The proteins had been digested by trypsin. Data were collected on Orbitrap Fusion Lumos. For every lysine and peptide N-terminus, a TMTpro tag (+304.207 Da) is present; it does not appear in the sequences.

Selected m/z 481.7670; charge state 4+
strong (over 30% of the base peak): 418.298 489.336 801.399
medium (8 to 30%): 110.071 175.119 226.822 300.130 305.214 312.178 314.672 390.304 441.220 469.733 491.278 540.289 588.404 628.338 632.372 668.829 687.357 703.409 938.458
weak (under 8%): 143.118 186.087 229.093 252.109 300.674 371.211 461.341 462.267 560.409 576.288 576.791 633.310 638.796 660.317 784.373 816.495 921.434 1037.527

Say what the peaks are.
y1 +R 175.119
y2 +H 312.178
y3 +E 441.220
y4 +V 540.289
y5 +F 687.357
y6 +N 801.399
y7 +H 938.458
y7^2+ 469.733
y8 +V 1037.527
y9^2+ +N 576.288
y10^2+ +N 633.310
y11^2+ +A 668.829
b1 +L 418.298
b2 +A 489.336
b3 +V 588.404
y6-NH3 784.373
y7-NH3 921.434
y11-NH3^2+ 660.317
a1 390.304
a2 461.341
a3 560.409
internal AN 186.087
internal NN 229.093
internal HN 252.109
internal ANN 300.130
imm(H) 110.071
whole tag 305.214
y9^2+ 13C 576.791

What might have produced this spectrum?
LAVANNVHNFVEHR - 0.99

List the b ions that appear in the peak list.
b1, b2 and b3.

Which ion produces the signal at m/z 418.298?
That's b1 at m/z 418.298, in other words the first residue (L), charge 1+.